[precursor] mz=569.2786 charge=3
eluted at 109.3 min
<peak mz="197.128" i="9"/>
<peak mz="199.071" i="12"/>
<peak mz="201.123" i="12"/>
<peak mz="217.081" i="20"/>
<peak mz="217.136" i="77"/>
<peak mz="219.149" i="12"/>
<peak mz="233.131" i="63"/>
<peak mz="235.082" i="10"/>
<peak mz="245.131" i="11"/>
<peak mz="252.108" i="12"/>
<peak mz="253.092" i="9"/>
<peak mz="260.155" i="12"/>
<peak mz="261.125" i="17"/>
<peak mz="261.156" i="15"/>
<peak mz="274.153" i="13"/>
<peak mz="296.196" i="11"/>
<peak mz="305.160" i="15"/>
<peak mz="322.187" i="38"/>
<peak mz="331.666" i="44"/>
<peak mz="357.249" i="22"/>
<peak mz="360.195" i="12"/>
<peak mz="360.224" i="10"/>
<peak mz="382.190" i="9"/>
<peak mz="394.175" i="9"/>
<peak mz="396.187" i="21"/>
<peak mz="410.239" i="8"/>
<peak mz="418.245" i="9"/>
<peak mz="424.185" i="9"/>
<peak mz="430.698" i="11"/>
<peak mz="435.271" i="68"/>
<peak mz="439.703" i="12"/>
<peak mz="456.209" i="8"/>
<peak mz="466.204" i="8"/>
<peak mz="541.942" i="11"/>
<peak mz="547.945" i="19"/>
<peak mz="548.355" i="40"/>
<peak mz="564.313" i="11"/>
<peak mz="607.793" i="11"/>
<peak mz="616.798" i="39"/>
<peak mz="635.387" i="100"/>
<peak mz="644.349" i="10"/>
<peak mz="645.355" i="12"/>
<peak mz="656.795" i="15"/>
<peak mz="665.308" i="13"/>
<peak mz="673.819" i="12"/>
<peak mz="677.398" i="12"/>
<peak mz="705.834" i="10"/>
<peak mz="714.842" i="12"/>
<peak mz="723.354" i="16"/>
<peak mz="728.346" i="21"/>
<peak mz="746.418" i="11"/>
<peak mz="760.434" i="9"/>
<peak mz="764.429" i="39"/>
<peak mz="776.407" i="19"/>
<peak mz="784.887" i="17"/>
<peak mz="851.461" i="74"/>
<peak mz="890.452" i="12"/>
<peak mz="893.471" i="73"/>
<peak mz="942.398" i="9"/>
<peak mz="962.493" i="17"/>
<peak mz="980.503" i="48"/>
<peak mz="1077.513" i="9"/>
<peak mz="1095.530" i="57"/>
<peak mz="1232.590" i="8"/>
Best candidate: M[+15.9949]LVNHDESESLLFR
Chance of being right: 99%
Modifications: oxidation on M1
Formula: C73H116N20O25S
Calculated monoisotopic mass: 1704.8141 Da
Matched intensity: 61%
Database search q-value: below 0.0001
Source protein: GMP synthase [glutamine-hydrolyzing] (guaA, Q8KFZ5)
Location: 111-124
Protein's organism: Chlorobaculum tepidum
Precursor neutral mass: 1704.814 Da
Assignments: {"b2-CH4SO": 197.128, "internal ES-H2O": 199.071, "internal SL": 201.123, "internal ES": 217.081, "a2": 233.131, "internal NH": 252.108, "internal HD": 253.092, "b2": 261.125, "b3-CH4SO": 296.196, "y2-NH3": 305.160, "y2": 322.187, "b3": 360.195, "b4-CH4SO": 410.239, "y3-NH3": 418.245, "y3": 435.271, "internal VNHD": 466.204, "parent-CH4SO³⁺": 547.945, "y4": 548.355, "y10-H2O²⁺": 607.793, "y10²⁺": 616.798, "y5": 635.387, "y11-NH3²⁺": 665.308, "y11²⁺": 673.819, "y12-NH3²⁺": 714.842, "y12²⁺": 723.354, "y6-H2O": 746.418, "y6": 764.429, "y7": 851.461, "b8": 942.398, "y8-H2O": 962.493, "y8": 980.503, "y9-H2O": 1077.513, "y9": 1095.530, "y10": 1232.590}
Another precursor seems to contribute: MISELGFVNK [z=2] - b2 245.131, y2 261.156, y3 360.224, y5 564.313, y6 677.398, y8 893.471

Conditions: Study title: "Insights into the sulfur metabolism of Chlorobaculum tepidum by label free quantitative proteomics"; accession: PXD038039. The sample was prepared from Chlorobaculum tepidum TLS. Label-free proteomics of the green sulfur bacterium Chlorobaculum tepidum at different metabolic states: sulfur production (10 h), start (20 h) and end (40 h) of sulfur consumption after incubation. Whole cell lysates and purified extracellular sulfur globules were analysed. The sample: material: whole cell lysate; time: 20 hours post incubation. Cleaved with trypsin. Fragmentation type: HCD.